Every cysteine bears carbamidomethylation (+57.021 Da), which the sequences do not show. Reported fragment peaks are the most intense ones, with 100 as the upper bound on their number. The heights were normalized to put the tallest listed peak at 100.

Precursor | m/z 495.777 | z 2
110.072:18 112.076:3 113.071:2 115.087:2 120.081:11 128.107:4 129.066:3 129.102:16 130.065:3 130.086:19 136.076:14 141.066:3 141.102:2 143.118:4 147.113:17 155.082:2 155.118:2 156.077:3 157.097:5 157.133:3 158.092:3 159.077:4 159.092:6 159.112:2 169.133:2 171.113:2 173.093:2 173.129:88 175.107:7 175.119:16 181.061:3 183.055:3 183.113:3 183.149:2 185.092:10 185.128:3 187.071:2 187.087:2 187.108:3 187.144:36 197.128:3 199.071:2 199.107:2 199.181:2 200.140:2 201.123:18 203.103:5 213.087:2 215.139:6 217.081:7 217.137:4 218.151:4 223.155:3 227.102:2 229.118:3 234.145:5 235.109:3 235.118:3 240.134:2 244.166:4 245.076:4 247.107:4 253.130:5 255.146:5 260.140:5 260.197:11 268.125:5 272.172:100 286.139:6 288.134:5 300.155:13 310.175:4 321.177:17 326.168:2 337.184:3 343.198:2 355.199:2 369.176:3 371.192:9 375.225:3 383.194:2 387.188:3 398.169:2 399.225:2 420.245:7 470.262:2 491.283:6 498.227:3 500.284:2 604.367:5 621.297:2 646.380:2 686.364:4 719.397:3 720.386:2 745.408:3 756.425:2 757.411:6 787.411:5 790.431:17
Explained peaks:
147.113 → y1
234.145 → y2
321.177 → y3
420.245 → y4
491.283 → y5
604.367 → y6
719.397 → y7
790.431 → y8
201.123 → b2
387.188 → b4
757.411 → b8
129.102 → y1-H2O
130.086 → y1-NH3
183.113 → b2-H2O
369.176 → b4-H2O
173.129 → a2
244.166 → a3
300.155 → int IAD
371.192 → int ADLA
399.225 → int DLAV
Shortlist: {"SIADLAVSSK": "99%"}
PTMs: none; Calculated mass: 989.5393 Da; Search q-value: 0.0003; Order not fixed by the main ion series: S1-I2

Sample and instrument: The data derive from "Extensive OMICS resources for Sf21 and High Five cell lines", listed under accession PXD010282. Species in the dataset: Spodoptera frugiperda and Trichoplusia ni. Sample conditions: strain: Sf21; material: cells; extract: tryptic peptides, high pH reversed-phase prefractionated; method: MaxQuant Andromeda peak list, HCD FTMS. Protein digestion was performed with trypsin. Charge deconvolution was applied to those fragments whose charge was readable.